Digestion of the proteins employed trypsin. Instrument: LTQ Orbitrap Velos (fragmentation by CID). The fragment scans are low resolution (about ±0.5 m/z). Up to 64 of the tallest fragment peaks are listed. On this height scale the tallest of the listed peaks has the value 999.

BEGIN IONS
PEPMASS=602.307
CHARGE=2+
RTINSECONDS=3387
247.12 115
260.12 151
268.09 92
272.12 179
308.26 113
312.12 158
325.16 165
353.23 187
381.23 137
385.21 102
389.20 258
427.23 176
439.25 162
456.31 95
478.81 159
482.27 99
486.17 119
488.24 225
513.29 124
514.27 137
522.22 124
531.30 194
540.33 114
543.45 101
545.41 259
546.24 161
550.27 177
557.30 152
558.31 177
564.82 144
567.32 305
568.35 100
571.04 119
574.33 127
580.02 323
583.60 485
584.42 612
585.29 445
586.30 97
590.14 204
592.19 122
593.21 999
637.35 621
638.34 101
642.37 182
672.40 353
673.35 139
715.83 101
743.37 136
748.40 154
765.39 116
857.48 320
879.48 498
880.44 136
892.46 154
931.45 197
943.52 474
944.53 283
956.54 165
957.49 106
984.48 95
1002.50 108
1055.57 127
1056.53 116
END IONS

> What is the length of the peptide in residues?
11 residues long.

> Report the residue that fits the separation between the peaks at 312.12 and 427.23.
The observed gap, 115.11, agrees with the residue mass of aspartate (D), 115.03.

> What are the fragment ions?
312.12,y3 +VHG
427.23,y4 +D
540.33,y5 +I
637.35,y6 +P
765.39,y7 +Q
879.48,y8 +N
545.41,y10++ +PL
325.16,b3 +NPL
439.25,b4 +N
567.32,b5 +Q
892.46,b8 +PID
748.40,y7-NH3
308.26,b3-NH3
550.27,b5-NH3
593.21,parent-H2O++
568.35,b5 iso1
638.34,y6 iso1
880.44,y8 iso1

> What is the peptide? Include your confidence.
#1 NPLNQPIDVHG (high)

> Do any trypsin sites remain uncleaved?
No missed cleavages.